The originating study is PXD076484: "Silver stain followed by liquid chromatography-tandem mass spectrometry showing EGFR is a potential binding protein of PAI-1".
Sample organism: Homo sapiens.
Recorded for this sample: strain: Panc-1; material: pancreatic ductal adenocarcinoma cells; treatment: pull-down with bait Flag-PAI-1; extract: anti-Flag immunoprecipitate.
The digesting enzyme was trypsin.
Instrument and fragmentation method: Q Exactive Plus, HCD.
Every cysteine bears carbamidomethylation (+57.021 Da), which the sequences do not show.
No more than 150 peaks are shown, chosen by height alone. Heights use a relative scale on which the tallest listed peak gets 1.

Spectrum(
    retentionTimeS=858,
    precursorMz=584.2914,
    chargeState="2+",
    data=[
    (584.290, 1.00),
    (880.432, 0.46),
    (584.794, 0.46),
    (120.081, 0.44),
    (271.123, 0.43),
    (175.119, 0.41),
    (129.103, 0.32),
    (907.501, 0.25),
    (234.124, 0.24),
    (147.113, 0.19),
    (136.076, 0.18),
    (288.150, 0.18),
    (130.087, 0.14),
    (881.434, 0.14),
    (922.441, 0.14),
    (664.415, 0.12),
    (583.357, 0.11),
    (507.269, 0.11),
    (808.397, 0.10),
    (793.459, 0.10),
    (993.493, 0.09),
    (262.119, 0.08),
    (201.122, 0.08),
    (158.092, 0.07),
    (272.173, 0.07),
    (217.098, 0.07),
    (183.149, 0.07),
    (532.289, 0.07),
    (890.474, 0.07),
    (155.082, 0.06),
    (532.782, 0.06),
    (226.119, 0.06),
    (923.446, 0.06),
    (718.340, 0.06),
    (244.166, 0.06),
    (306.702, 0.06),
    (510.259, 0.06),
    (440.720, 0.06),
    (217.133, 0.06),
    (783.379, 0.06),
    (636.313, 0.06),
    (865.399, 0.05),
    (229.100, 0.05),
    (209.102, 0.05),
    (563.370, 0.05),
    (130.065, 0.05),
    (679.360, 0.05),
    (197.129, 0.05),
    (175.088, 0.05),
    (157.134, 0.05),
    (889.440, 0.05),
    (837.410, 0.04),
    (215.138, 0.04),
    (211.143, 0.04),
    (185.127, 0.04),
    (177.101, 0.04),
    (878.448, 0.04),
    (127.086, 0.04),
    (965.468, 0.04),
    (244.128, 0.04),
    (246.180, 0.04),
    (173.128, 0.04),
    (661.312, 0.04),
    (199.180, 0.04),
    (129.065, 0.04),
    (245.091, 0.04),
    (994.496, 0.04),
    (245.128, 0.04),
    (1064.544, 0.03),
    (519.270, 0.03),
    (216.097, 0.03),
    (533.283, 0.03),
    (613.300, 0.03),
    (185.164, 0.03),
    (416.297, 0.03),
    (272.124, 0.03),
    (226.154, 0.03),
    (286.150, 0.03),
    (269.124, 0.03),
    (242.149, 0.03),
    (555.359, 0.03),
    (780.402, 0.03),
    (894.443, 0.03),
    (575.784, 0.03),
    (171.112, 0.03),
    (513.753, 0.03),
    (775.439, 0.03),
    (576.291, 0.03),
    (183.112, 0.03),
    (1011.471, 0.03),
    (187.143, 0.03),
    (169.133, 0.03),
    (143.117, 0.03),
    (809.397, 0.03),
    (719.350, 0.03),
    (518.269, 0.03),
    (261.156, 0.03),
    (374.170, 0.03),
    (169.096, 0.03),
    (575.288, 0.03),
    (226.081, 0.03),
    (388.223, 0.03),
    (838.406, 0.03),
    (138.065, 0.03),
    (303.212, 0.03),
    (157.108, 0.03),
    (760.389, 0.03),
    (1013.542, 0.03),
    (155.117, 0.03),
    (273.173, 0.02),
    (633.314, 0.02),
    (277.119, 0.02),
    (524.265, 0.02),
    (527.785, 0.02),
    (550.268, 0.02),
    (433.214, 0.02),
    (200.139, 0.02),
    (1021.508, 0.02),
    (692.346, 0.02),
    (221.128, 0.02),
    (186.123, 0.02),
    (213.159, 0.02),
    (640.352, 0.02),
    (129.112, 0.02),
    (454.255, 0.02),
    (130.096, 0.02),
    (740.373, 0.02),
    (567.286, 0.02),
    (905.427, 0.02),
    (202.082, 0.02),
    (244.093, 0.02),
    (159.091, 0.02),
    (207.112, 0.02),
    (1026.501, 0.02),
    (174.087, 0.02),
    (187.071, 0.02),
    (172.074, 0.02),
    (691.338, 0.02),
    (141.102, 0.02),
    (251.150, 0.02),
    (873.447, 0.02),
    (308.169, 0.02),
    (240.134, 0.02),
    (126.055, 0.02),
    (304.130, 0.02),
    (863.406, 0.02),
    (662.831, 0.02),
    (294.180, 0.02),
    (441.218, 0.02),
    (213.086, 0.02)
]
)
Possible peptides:
1. MRPFEGFQR 0.99
Mods: none
Formula: C52H78N16O13S
Precursor error: +2.4 ppm
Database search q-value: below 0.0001
Protein: Heterogeneous nuclear ribonucleoprotein U-like protein 1 (HNRNPUL1, Q9BUJ2)
Assignments:
| m/z | ion |
|---|---|
| 175.119 | y1 |
| 507.269 | y4 |
| 636.313 | y5 |
| 783.379 | y6 |
| 880.432 | y7 |
| 440.720 | y7++ |
| 288.150 | b2 |
| 661.312 | b5 |
| 718.340 | b6 |
| 865.399 | b7 |
| 157.108 | y1-H2O |
| 158.092 | y1-NH3 |
| 286.150 | y2-NH3 |
| 863.406 | y7-NH3 |
| 510.259 | y8-NH3++ |
| 271.123 | b2-NH3 |
| 837.410 | a7 |
| 575.288 | prec-H2O++ |
| 575.784 | prec-NH3++ |
| 584.290 | prec++ |
| 374.170 | PFE internal |
| 120.081 | Imm-F |
| 272.124 | b2-NH3 isotope |
| 441.218 | y7++ isotope |
| 576.291 | prec-NH3++ isotope |
| 584.794 | prec++ isotope |
| 719.350 | b6 isotope |
| 838.406 | a7 isotope |
| 881.434 | y7 isotope |
Probable co-eluting peptide: NFNETFLKR [z=2] - b2 262.119, y2 303.212, y3 416.297, y4 563.370, y5 664.415, y6 793.459, y7 907.501, b8 994.496